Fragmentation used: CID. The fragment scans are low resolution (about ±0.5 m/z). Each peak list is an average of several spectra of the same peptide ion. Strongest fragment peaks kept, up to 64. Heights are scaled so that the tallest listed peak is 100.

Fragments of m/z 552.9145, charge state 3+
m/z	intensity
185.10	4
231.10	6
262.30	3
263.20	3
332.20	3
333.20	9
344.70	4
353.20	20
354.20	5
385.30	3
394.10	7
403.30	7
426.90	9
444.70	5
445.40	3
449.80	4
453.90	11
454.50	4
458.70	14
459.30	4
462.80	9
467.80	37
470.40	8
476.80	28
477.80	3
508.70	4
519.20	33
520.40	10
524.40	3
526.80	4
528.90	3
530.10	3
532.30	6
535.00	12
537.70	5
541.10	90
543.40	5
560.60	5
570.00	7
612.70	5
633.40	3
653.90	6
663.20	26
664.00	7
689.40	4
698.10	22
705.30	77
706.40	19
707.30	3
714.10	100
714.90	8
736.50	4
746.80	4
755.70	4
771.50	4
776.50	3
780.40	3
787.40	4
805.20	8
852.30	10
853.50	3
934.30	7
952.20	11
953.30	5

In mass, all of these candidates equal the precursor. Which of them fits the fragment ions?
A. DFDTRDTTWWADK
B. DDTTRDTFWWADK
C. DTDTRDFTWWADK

Candidate B.

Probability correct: 99%
Peak annotations:
* 333.20 = y3
* 519.20 = y4
* 705.30 = y5
* 852.30 = y6
* 426.90 = y6²⁺
* 535.00 = y8²⁺
* 612.70 = y9²⁺
* 714.10 = y11²⁺
* 231.10 = b2
* 805.20 = b7
* 952.20 = b8
* 476.80 = b8²⁺
* 698.10 = b11²⁺
* 755.70 = b12²⁺
* 934.30 = b8-H2O
* 467.80 = b8-H2O²⁺
* 663.20 = y10²⁺ or b10²⁺
* 706.40 = y5 M+1